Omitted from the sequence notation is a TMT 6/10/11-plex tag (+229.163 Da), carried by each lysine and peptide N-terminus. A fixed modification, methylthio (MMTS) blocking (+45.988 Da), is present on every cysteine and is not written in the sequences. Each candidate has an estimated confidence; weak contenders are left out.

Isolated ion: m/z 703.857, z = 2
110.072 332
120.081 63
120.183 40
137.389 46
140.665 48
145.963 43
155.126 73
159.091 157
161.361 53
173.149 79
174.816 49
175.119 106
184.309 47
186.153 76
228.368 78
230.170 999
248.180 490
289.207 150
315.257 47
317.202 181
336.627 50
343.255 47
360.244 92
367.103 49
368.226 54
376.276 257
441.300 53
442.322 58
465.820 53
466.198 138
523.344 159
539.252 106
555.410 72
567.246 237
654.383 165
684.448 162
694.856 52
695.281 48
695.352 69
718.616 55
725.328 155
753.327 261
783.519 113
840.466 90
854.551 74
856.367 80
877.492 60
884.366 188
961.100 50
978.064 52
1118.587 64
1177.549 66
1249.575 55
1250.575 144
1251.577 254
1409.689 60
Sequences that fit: {"SCTWMFK": 0.99}
PTMs: only the fixed ones
Calculated monoisotopic mass: 1405.6962 Da
Share of listed intensity explained: 51%
Bonds covered: 6 of 6
Protein: Xin actin binding repeat containing 1 (XIRP1, G1U037)
Protein's organism: Oryctolagus cuniculus
Residues whose order the peaks leave open: none
Ions assigned:
* 120.08 = Imm-F
* 159.09 = Imm-W
* 230.17 = cleaved tag
* 289.21 = a1
* 317.20 = b1
* 376.28 = y1
* 466.20 = b2
* 523.34 = y2
* 539.25 = a3
* 567.25 = b3
* 654.38 = y3
* 694.86 = p-H2O^2
* 695.35 = p-H2O^2+i
* 725.33 = a4
* 753.33 = b4
* 840.47 = y4
* 856.37 = a5
* 884.37 = b5

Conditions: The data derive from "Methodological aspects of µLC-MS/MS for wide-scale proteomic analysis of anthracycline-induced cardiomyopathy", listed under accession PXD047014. The sample was obtained from Oryctolagus cuniculus. Digestion protease: trypsin. Precursors were fragmented using HCD; instrument: Q Exactive.